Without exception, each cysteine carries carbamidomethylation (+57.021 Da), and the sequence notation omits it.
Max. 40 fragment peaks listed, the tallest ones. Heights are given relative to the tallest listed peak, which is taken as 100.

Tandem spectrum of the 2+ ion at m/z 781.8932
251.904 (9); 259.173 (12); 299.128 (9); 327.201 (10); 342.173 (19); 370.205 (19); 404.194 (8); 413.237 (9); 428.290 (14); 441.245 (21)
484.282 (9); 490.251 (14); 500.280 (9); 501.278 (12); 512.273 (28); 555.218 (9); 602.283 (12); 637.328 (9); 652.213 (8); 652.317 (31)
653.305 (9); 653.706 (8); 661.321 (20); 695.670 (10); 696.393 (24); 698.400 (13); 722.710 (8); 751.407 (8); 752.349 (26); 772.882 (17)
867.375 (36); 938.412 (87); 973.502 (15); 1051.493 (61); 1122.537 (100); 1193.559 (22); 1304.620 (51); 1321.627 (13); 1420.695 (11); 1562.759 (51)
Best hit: AAVQAALADDFDTVR
How sure: 99%
Chemical formula: C67H107N19O24
Calculated monoisotopic mass: 1561.7736 Da
Protein's organism: Bos taurus
Neutral mass: 1561.772 Da
Ions assigned:
  1122.537 y10+
  938.412 y8+
  1051.493 y9+
  1562.759 prec+
  1304.620 y12-NH3+
  867.375 y7+
  652.317 y12-H2O++
  512.273 b6+
  752.349 y6+
  696.393 b8+
  1193.559 y11+
  441.245 b5+
  661.321 y12++
  370.205 b4+
  772.882 prec-H2O++
  490.251 y4+
  1321.627 y12+
  1420.695 y13+
  327.201 int AALA
  484.282 a6+
  637.328 y5+

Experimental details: The sample analysed here came from Bos taurus. Sample details: material: pool of 4 embryos; time: 4-6 cell stage. Digestion protease: trypsin. Source instrument: timsTOF.